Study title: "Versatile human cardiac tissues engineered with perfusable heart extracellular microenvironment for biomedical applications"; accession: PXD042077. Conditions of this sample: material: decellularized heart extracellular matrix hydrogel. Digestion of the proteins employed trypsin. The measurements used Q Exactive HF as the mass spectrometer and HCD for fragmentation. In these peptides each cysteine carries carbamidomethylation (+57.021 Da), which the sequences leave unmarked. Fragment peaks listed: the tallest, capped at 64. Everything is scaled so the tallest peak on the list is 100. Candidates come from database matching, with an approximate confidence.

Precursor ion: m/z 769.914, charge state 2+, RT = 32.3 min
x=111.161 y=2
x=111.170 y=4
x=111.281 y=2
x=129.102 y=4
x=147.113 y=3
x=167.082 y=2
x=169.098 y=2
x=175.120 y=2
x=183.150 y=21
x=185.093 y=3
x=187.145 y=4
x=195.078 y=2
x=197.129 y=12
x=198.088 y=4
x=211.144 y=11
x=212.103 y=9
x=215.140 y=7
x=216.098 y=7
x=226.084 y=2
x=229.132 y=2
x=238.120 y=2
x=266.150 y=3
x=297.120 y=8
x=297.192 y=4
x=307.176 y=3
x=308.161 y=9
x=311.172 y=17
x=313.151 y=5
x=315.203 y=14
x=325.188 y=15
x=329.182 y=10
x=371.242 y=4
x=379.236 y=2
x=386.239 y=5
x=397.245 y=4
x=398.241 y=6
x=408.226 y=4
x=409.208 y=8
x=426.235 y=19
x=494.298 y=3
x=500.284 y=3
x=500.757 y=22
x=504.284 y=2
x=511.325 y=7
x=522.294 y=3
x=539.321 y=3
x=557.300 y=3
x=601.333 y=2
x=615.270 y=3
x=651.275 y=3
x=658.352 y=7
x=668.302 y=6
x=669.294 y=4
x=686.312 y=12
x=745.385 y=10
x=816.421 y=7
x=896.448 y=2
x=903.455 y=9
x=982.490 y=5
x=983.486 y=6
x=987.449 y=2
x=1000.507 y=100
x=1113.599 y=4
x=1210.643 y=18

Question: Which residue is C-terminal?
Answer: That is lysine (K).

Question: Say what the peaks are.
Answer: [(147.113, "y(1) +K"), (315.203, "y(3) +PA"), (386.239, "y(4) +A"), (500.284, "y(5) +N"), (601.333, "y(6) +T"), (658.352, "y(7) +G"), (745.385, "y(8) +S"), (816.421, "y(9) +A"), (903.455, "y(10) +S"), (1000.507, "y(11) +P"), (500.757, "y(11)++"), (1113.599, "y(12) +L"), (557.300, "y(12)++"), (1210.643, "y(13) +P"), (215.140, "b(2) +IT"), (329.182, "b(3) +N"), (426.235, "b(4) +P"), (539.321, "b(5) +L"), (129.102, "y(1)-H2O"), (297.192, "y(3)-H2O"), (982.490, "y(11)-H2O"), (983.486, "y(11)-NH3"), (197.129, "b(2)-H2O"), (311.172, "b(3)-H2O"), (408.226, "b(4)-H2O"), (409.208, "b(4)-NH3"), (522.294, "b(5)-NH3"), (187.145, "a(2)"), (398.241, "a(4)"), (511.325, "a(5)"), (167.082, "internal PS-H2O"), (169.098, "internal AP"), (183.150, "internal PL-CO"), (185.093, "internal PS"), (198.088, "internal TN-H2O"), (211.144, "internal PL"), (212.103, "internal NP"), (216.098, "internal TN"), (313.151, "internal TNP"), (325.188, "internal NPL")]

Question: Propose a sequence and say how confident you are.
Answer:
1. ITNPLPSASGTNAPAK 0.99

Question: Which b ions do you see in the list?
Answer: b2, b3, b4 and b5.

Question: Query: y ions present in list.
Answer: y1, y3, y4, y5, y6, y7, y8, y9, y10, y11, y12 and y13.

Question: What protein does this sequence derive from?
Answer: Sorbin and SH3 domain containing 2 (A0A8D1EKN5), residues 152 to 167; the same sequence is also encoded elsewhere (other genes: 7).